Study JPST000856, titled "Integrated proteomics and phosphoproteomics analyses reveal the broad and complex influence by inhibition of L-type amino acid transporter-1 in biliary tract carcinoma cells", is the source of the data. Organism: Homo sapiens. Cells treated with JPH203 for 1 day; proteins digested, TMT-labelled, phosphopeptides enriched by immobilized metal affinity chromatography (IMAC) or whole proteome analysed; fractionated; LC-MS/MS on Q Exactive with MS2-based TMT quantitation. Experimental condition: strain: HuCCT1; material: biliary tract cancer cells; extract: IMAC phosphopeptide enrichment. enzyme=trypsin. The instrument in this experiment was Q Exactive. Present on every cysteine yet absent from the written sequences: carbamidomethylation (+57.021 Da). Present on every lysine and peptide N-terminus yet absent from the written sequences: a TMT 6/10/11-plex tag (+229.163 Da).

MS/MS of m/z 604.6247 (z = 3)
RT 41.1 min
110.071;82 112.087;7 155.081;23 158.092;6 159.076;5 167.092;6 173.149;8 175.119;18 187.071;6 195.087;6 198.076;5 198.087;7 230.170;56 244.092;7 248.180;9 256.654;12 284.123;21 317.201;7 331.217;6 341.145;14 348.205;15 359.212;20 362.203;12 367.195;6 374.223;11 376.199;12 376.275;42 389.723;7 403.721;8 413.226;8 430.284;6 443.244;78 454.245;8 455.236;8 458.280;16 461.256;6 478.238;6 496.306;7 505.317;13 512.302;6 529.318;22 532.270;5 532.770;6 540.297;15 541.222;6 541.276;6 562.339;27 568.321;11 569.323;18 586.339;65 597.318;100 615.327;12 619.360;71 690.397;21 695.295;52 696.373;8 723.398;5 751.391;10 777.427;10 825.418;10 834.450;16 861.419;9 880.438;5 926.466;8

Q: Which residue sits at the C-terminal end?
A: K, lysine.

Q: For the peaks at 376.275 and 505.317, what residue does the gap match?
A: Gap: 129.042 | Match: glutamate (E) | Residue mass: 129.043

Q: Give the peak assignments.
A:
155.08 → PG internal
159.08 → SA internal
187.07 → GE internal
230.17 → cleaved tag
244.09 → GEG internal
284.12 → PGE internal
317.20 → b(1)
341.15 → GPGE internal
374.22 → b(2)
376.28 → y(1)
443.24 → b(3)-98
505.32 → y(2)
540.30 → b(4)-98
541.22 → b(3)
562.34 → y(3)
597.32 → b(5)-98
619.36 → y(4)
690.40 → y(5)
695.30 → b(5)
751.39 → b(7)-98
777.43 → y(6)
834.45 → y(7)
880.44 → b(8)-98

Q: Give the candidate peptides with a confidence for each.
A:
  SGS[Phospho]PGPGEGSAGGEK [99%]

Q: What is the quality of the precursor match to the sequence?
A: Referenced to the computed m/z of 604.6241, the error is +1.0 ppm.